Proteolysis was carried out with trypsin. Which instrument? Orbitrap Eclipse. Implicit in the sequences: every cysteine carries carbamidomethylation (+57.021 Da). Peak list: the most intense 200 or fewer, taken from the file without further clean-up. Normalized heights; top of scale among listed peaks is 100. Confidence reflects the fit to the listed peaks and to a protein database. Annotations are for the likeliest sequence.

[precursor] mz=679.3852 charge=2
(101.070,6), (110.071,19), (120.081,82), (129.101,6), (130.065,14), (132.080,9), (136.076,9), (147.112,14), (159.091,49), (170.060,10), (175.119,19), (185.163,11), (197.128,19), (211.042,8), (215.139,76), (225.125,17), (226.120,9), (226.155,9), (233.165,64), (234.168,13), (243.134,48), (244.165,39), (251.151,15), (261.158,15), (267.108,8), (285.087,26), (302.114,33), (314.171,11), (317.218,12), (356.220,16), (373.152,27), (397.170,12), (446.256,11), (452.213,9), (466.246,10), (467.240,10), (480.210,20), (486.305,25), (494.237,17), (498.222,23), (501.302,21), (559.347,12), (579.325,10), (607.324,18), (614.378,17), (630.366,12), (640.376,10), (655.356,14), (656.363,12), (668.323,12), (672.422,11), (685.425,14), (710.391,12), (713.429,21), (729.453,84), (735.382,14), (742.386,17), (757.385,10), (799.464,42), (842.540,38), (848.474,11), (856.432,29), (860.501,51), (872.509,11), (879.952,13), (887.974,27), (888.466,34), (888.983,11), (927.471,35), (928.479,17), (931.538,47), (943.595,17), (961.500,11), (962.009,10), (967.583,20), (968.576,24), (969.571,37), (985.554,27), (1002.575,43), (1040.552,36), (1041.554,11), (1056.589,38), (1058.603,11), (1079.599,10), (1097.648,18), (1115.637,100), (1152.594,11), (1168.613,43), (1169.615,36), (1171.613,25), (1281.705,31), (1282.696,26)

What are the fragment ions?
147.112 (y1) | 317.218 (y3) | 446.256 (y4) | 559.347 (y5) | 672.422 (y6) | 729.453 (y7) | 842.540 (y8) | 943.595 (y9) | 1058.603 (y10) | 1115.637 (y11) | 243.134 (b2) | 129.101 (y1-H2O) | 356.220 (y7-H2O++) | 225.125 (b2-H2O) | 397.170 (b4-H2O) | 498.222 (b5-H2O) | 668.323 (b7-H2O) | 215.139 (a2) | 314.171 (int LEA)

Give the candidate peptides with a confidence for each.
ELGDTLGLLEAVK
How sure: very high
Probably mixed in: LELAAFVQPLTR [z=2] - 175.119 (y1) | 486.305 (y4) | 713.429 (y6) | 860.501 (y7) | 931.538 (y8) | 1002.575 (y9)